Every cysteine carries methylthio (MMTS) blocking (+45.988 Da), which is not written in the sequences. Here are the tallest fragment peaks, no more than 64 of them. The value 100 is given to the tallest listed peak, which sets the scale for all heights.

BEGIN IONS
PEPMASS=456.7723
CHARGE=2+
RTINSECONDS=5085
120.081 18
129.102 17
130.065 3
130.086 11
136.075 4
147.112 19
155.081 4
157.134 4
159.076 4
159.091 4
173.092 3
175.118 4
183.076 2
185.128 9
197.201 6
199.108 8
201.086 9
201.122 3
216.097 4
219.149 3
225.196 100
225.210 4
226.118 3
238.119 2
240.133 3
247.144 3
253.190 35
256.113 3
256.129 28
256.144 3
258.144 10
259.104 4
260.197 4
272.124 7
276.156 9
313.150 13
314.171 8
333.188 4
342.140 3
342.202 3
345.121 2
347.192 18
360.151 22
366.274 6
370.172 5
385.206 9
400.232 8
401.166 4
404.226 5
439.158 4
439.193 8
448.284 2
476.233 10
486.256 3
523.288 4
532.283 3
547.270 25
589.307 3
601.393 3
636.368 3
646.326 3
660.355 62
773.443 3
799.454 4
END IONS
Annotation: y1 +K at 147.11 | y2 +E at 276.16 | y3 +A at 347.19 | y4 +E at 476.23 | y5 +A at 547.27 | y6 +L at 660.36 | y7 +L at 773.44 | b2 +[Delta:H(2)C(2)]-LL at 253.19 | b3 +L at 366.27 | y1-H2O at 129.10 | y1-NH3 at 130.09 | y2-H2O at 258.14 | a2 at 225.20 | internal LA-CO at 157.13 | internal AE-CO at 173.09 | internal AE-H2O at 183.08 | internal LA at 185.13 | internal AE at 201.09 | internal AEA at 272.12 | internal LAE at 314.17 | internal LAEA at 385.21 | internal AEAE at 401.17
First choice: [Delta:H(2)C(2)]-LLLAEAEK (possible)
Measured neutral mass: 911.530 Da

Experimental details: The sample was sourced from Marchantia polymorpha. The protease used was trypsin. Peptides were fragmented with HCD and the spectra were recorded on Orbitrap Exploris 480.